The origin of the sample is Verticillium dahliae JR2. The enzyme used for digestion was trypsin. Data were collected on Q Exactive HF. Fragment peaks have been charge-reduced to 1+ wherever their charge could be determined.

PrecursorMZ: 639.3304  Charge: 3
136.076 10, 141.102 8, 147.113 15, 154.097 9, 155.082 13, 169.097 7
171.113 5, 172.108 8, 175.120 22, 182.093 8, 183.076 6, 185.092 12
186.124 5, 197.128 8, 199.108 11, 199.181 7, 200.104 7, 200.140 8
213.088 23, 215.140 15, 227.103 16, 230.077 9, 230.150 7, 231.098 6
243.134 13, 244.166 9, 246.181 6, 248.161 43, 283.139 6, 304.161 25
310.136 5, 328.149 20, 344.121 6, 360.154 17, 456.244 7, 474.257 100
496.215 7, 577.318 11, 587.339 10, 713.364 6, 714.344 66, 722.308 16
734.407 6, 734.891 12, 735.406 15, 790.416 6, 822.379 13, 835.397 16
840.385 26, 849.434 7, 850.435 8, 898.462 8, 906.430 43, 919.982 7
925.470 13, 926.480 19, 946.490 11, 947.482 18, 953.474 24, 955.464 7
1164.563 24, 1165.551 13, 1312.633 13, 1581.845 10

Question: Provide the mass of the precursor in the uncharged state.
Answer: Result 1914.969 Da; calc: (m/z − 1.00728) × 3.

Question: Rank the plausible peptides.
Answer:
* QAEIDRGSLPDFLPETK (99%)

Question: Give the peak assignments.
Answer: 147.113 y1, 248.161 y2, 474.257 y4, 587.339 y5, 734.407 y6, 849.434 y7, 946.490 y8, 200.104 b2, 713.364 b6, 230.150 y2-18, 456.244 y4-18, 850.435 y15-17^2, 182.093 b2-18, 183.076 b2-17, 840.385 b8-17, 953.474 b9-17, 1164.563 b11-18, 1165.551 b11-17, 1312.633 b12-17, 172.108 a2, 328.149 PET internal, 360.154 PDF internal

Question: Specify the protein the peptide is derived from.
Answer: Malate synthase (VDGE_01774, A0A444S432), residues 112 to 128 (other genes whose proteins hold it: 1).

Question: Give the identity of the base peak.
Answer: Assignment for m/z 474.257: y4, i.e. the last 4 residues (PETK), charge 1+.

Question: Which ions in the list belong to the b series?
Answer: b2 and b6.

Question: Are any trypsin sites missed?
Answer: Yes, 1: after R6.